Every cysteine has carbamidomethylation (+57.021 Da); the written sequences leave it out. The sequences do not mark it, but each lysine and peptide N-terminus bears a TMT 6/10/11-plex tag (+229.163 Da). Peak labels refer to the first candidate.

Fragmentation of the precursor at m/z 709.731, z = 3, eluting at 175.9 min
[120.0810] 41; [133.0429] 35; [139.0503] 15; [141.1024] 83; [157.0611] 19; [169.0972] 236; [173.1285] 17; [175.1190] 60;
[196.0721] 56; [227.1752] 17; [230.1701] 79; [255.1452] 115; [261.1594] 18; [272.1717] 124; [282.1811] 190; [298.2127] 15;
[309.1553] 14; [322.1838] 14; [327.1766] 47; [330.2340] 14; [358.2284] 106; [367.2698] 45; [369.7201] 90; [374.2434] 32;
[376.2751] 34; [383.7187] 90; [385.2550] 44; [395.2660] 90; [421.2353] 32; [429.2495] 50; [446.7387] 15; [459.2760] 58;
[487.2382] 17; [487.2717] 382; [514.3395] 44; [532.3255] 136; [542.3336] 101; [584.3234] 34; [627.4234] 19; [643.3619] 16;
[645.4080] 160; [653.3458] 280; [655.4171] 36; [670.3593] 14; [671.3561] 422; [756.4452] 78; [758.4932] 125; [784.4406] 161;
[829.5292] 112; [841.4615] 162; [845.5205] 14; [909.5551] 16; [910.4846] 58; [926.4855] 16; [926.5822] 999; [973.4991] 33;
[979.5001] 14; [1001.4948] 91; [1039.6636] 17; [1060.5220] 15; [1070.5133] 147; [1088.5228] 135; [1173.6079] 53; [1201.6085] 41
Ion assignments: 175.1190 [y1], 272.1717 [y2], 385.2550 [y3], 532.3255 [y4], 645.4080 [y5], 758.4932 [y6], 829.5292 [y7], 926.5822 [y8], 1039.6636 [y9], 358.2284 [b1], 487.2717 [b2], 584.3234 [b3], 671.3561 [b4], 784.4406 [b5], 841.4615 [b6], 1001.4948 [b7], 1088.5228 [b8], 1201.6085 [b9], 255.1452 [y2-NH3], 909.5551 [y8-NH3], 653.3458 [b4-H2O], 1070.5133 [b8-H2O], 330.2340 [a1], 459.2760 [a2], 643.3619 [a4], 756.4452 [a5], 973.4991 [a7], 1173.6079 [a9], 141.1024 [int PA-CO], 169.0972 [int PA], 227.1752 [int IL], 261.1594 [int LF], 282.1811 [int IPA], 298.2127 [int AIL], 374.2434 [int ILF], 395.2660 [int IPAI], 542.3336 [int PAILF], 655.4171 [int PAILFL], 120.0810 [imm. F], 133.0429 [imm. C(cam)], 230.1701 [whole tag]
Matches: {"QEPSLGCSIPAILFLPR": "99%"}
Mods: only the fixed ones
Elemental formula: C94[13C]4H160N23[15N]O26S
Theoretical neutral mass: 2126.1761 Da
Share of listed intensity explained: 87%
Neutral mass: 2126.171 Da

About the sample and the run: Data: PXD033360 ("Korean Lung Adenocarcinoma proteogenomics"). In terms of species, the sample is from Homo sapiens. Conditions of this sample: material: lung tissue; clinical group: never-smoker lung adenocarcinoma without EGFR or ALK alteration; extract: tryptic peptides, high-pH reversed-phase fraction, global proteome; fraction: 16. Enzyme: trypsin. Peptides were fragmented with HCD and the spectra were recorded on Q Exactive.